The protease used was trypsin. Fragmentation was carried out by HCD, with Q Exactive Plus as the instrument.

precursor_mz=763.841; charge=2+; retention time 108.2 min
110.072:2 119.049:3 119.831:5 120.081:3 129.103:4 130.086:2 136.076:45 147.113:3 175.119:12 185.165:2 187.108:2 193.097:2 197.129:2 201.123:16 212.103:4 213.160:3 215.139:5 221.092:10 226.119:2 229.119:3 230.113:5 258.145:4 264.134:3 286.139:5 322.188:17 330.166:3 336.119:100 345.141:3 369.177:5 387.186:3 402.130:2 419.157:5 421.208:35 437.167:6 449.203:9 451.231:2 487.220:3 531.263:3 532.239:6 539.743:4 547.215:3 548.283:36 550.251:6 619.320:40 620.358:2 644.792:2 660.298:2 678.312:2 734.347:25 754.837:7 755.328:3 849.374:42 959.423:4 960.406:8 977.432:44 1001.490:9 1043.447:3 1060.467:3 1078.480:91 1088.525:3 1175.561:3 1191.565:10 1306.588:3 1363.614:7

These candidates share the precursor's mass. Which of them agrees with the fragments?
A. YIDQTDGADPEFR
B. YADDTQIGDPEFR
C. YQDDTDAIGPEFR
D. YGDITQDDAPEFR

Final answer: D, YGDITQDDAPEFR.

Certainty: 0.99
Peak identities: 120.081 [immonium F], 136.076 [immonium Y], 175.119 [y1], 193.097 [a2], 197.129 [internal IT-H2O], 201.123 [internal DI-CO], 212.103 [internal TQ-H2O], 215.139 [internal IT], 221.092 [b2], 229.119 [internal DI], 230.113 [internal TQ], 286.139 [internal GDI], 322.188 [y2], 330.166 [internal DIT], 336.119 [b3], 345.141 [internal TQD], 387.186 [internal GDIT], 421.208 [a4], 449.203 [b4], 451.231 [y3], 532.239 [b5-H2O], 539.743 [y9^2], 548.283 [y4], 550.251 [b5], 619.320 [y5], 644.792 [y11-H2O^2], 660.298 [b6-H2O], 678.312 [b6], 734.347 [y6], 754.837 [p-H2O^2], 755.328 [p-NH3^2], 849.374 [y7], 959.423 [y8-H2O], 960.406 [y8-NH3], 977.432 [y8], 1060.467 [y9-H2O], 1078.480 [y9], 1191.565 [y10], 1306.588 [y11], 1363.614 [y12]